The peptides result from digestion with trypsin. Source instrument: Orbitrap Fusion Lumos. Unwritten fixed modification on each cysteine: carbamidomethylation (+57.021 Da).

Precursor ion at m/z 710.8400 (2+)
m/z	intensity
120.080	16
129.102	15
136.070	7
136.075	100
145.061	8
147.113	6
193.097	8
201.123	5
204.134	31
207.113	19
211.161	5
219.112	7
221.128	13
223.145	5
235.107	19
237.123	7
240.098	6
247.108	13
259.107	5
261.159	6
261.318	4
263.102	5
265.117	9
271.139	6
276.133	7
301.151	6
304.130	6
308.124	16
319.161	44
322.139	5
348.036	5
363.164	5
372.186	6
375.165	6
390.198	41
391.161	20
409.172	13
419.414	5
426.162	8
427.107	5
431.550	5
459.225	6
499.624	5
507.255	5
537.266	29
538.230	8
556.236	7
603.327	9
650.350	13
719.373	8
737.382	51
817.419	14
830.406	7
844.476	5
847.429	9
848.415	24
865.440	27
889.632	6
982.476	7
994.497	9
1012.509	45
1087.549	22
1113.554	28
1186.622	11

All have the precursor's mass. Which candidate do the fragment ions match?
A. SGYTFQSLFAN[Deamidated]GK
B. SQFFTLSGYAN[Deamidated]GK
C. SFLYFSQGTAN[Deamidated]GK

A.

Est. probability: 99%
Peak annotations:
imm. F	120.080
y1-H2O	129.102
imm. Y	136.075
b2	145.061
y1	147.113
SL internal	201.123
y2	204.134
FA internal	219.112
YT-CO internal	237.123
YT-H2O internal	247.108
LF internal	261.159
YT internal	265.117
FQ internal	276.133
y3-H2O	301.151
GYT-H2O internal	304.130
b3	308.124
y3	319.161
GYT internal	322.139
FQS internal	363.164
y4-H2O	372.186
y4	390.198
b4-H2O	391.161
b4	409.172
y5	537.266
b5-H2O	538.230
b5	556.236
y6	650.350
y7-H2O	719.373
y7	737.382
y8-H2O	847.429
y8-NH3	848.415
y8	865.440
y9-H2O	994.497
y9	1012.509
y10	1113.554